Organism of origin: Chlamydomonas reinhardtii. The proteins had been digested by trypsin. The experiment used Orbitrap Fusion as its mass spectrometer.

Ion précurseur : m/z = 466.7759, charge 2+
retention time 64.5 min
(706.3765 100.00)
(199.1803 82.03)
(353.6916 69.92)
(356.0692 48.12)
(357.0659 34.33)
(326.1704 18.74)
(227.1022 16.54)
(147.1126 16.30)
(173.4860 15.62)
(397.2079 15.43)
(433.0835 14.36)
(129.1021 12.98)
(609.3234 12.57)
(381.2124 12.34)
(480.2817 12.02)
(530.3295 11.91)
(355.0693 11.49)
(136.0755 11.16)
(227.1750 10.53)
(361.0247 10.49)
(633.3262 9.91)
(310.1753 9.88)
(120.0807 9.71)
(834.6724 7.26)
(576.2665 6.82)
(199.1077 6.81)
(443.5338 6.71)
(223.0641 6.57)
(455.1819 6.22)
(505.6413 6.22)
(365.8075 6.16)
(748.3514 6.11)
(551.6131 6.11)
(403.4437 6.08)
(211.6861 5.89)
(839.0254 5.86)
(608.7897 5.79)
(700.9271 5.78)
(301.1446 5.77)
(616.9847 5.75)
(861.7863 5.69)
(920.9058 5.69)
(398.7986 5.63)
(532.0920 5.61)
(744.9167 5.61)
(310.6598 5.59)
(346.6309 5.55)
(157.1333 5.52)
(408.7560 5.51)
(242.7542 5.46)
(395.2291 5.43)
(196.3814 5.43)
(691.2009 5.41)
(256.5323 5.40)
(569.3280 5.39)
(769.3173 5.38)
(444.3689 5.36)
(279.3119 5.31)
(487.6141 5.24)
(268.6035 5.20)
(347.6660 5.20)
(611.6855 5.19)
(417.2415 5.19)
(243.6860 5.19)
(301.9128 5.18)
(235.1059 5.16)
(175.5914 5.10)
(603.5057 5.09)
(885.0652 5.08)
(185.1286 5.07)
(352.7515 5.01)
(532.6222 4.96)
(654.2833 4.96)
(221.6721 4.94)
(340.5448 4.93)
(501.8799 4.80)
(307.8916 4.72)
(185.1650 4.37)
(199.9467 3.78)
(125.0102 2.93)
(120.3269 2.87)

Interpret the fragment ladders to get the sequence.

Given a precursor m/z of 466.7759 and a charge of 2+, the neutral mass equals 931.537 Da.

y series, C-terminal residue first, counted from water plus a proton (19.018):
y1 147.1126: +128.0948 = K
y2 310.1753: +163.0627 = Y
y3 381.2124: +71.0371 = A
y4 480.2817: +99.0693 = V
y5 609.3234: +129.0417 = E
y6 706.3765: +97.0531 = P
Step from the last y ion to MH+: 226.17 = tentatively L/I + L/I

Result: [226.17 Da]PEVAYK, incomplete where a mass is shown.

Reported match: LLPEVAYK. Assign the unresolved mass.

226.17 Da is LL, whose residues add up to 226.168.
Calculated mass 931.538 Da; observed 931.537 Da.

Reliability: 99%
Peak identities:
706.3765,y6
199.1803,a2
353.6916,y6²⁺
326.1704,internal PEV
147.1126,y1
397.2079,internal PEVA
129.1021,y1-H2O
609.3234,y5
381.2124,y3
480.2817,y4
136.0755,Imm-Y
227.1750,b2
310.1753,y2